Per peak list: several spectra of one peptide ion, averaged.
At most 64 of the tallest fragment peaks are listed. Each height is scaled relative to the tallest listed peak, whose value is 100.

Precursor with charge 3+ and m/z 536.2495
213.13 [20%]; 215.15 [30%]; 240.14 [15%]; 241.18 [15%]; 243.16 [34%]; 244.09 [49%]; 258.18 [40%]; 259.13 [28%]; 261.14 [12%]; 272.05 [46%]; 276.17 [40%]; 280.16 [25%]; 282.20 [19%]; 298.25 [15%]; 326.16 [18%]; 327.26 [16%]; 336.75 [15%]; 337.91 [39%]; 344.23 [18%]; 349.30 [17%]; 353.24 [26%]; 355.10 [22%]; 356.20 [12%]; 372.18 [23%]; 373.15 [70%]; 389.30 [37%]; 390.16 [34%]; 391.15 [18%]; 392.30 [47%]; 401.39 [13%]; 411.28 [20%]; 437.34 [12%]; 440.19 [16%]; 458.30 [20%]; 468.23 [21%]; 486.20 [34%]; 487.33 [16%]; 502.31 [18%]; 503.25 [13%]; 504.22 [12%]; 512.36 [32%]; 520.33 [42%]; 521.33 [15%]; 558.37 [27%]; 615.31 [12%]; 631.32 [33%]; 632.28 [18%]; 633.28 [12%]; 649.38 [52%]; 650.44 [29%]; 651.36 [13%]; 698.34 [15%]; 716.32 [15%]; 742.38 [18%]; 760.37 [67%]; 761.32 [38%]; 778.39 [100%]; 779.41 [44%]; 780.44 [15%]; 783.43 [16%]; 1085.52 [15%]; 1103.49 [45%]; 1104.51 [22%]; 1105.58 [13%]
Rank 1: E(pyro)C(cam)TLETLEEMLEK
ID confidence: 0.99
Other contenders: none
Mods: cyclisation to pyroglutamate on E1 and carbamidomethylation on C2 | Explained intensity: 39% | Backbone bonds with an ion: 10 of 12 | Protein match: DNA-binding protein H-NS (hns, P0ACF8) | Residues: 20-32 | Species: Escherichia coli | Stretches of unproven order: E1-C2, E12-K13
Explained peaks:
213.13 [20%] = ?; 215.15 [30%] = ?; 240.14 [15%] = ?; 241.18 [15%] = ?; 243.16 [34%] = ?; 244.09 [49%] = a2; 258.18 [40%] = ?; 259.13 [28%] = ?; 261.14 [12%] = ?; 272.05 [46%] = b2; 276.17 [40%] = y2; 280.16 [25%] = ?; 282.20 [19%] = ?; 298.25 [15%] = ?; 326.16 [18%] = ?; 327.26 [16%] = ?; 336.75 [15%] = ?; 337.91 [39%] = ?; 344.23 [18%] = ?; 349.30 [17%] = ?; 353.24 [26%] = ?; 355.10 [22%] = b3-18; 356.20 [12%] = ?; 372.18 [23%] = ?; 373.15 [70%] = b3; 389.30 [37%] = y3; 390.16 [34%] = ?; 391.15 [18%] = ?; 392.30 [47%] = ?; 401.39 [13%] = ?; 411.28 [20%] = ?; 437.34 [12%] = ?; 440.19 [16%] = ?; 458.30 [20%] = ?; 468.23 [21%] = b4-18; 486.20 [34%] = b4; 487.33 [16%] = ?; 502.31 [18%] = y4-18; 503.25 [13%] = ?; 504.22 [12%] = ?; 512.36 [32%] = ?; 520.33 [42%] = y4; 521.33 [15%] = y4+i; 558.37 [27%] = ?; 615.31 [12%] = b5; 631.32 [33%] = ?; 632.28 [18%] = ?; 633.28 [12%] = ?; 649.38 [52%] = y5; 650.44 [29%] = y5+i; 651.36 [13%] = ?; 698.34 [15%] = b6-18; 716.32 [15%] = b6; 742.38 [18%] = ?; 760.37 [67%] = ?; 761.32 [38%] = ?; 778.39 [100%] = y6; 779.41 [44%] = y6+i; 780.44 [15%] = ?; 783.43 [16%] = ?; 1085.52 [15%] = ?; 1103.49 [45%] = ?; 1104.51 [22%] = ?; 1105.58 [13%] = ?

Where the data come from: The sample comes from Escherichia coli. Fragmentation by HCD. Low-resolution MS/MS; allow 0.5 m/z on fragment masses.